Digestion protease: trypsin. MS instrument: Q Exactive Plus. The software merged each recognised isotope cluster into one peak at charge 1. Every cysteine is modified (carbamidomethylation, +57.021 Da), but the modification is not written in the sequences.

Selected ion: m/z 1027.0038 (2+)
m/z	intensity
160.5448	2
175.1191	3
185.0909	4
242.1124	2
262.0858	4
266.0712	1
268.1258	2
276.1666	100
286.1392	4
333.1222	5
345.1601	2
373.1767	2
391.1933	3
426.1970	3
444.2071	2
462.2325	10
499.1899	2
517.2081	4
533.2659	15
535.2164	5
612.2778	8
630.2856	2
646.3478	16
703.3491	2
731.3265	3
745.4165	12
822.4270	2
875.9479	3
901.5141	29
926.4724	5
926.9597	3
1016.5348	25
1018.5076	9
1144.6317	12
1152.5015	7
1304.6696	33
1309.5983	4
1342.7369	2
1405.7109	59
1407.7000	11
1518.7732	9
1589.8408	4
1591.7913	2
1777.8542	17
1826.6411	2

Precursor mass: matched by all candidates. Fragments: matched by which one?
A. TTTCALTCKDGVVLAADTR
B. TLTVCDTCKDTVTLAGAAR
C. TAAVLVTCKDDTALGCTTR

A = TTTCALTCKDGVVLAADTR. b and y ions with a match: 19 for A, 1 for B and 3 for C.

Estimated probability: 99%
Marked peaks: 276.1666 -> y_2 | 1405.7109 -> y_13 | 1304.6696 -> y_12 | 901.5141 -> y_9 | 1016.5348 -> y_10 | 1777.8542 -> b_17 | 646.3478 -> y_6 | 533.2659 -> y_5 | 1144.6317 -> y_11 | 745.4165 -> y_7 | 462.2325 -> y_4 | 1518.7732 -> y_14 | 1018.5076 -> prec-NH3²⁺ | 1152.5015 -> b_10 | 333.1222 -> int TCA | 535.2164 -> b_5 | 1589.8408 -> y_15 | 517.2081 -> b_5-H2O | 262.0858 -> int TC | 185.0909 -> b_2-H2O | 286.1392 -> b_3-H2O | 391.1933 -> y_3 | 731.3265 -> b_7-H2O | 175.1191 -> y_1 | 1591.7913 -> b_15 | 345.1601 -> int CAL | 630.2856 -> b_6-H2O | 703.3491 -> y_13²⁺ | 373.1767 -> y_3-H2O